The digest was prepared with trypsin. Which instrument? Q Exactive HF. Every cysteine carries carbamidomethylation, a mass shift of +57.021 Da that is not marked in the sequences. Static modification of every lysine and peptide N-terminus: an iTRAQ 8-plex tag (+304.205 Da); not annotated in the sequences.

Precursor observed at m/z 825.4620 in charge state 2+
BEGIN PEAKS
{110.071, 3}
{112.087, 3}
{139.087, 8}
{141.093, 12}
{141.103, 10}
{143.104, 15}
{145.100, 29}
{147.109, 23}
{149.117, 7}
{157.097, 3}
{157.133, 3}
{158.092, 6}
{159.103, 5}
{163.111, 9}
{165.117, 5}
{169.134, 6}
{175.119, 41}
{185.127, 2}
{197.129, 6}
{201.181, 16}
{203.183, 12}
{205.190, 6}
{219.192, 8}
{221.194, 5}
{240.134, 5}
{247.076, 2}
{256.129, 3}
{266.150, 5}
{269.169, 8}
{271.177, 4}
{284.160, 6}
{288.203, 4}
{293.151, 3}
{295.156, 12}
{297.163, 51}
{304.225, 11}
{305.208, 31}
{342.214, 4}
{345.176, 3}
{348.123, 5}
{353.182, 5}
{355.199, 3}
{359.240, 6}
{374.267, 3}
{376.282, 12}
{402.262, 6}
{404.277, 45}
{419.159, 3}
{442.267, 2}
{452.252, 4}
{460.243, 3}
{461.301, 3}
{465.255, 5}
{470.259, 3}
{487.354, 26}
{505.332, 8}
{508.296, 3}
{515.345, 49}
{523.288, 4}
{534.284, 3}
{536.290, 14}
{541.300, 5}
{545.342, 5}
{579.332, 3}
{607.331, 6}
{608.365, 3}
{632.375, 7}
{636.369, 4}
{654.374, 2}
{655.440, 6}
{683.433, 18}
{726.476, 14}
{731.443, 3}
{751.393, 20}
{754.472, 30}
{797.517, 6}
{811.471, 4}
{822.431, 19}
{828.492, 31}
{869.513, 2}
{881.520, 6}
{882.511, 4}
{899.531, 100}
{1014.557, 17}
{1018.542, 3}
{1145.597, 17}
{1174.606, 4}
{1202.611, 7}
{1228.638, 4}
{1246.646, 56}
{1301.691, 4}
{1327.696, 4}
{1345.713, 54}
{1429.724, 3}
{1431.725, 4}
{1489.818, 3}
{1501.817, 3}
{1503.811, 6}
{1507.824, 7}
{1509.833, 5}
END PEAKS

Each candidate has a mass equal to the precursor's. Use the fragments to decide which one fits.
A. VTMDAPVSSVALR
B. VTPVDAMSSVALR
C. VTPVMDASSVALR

(A)

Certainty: 99%
Explained peaks: 112.087 = imm R-NH3, 158.092 = y1-NH3, 175.119 = y1, 266.150 = int. PVS-H2O, 271.177 = y2-NH3, 284.160 = int. PVS, 288.203 = y2, 342.214 = y3-NH3, 345.176 = int. SSVA, 348.123 = int. TMD, 355.199 = int. APVS, 359.240 = y3, 376.282 = a1, 404.277 = b1, 419.159 = int. TMDA, 470.259 = int. PVSSV, 505.332 = b2, 541.300 = int. PVSSVA, 545.342 = y5, 608.365 = a3, 632.375 = y6, 636.369 = b3, 731.443 = y7, 751.393 = b4, 811.471 = y8-NH3, 822.431 = b5, 828.492 = y8, 881.520 = y9-H2O, 882.511 = y9-NH3, 899.531 = y9, 1014.557 = y10, 1018.542 = b7, 1145.597 = y11, 1174.606 = b9-H2O, 1228.638 = y12-H2O, 1246.646 = y12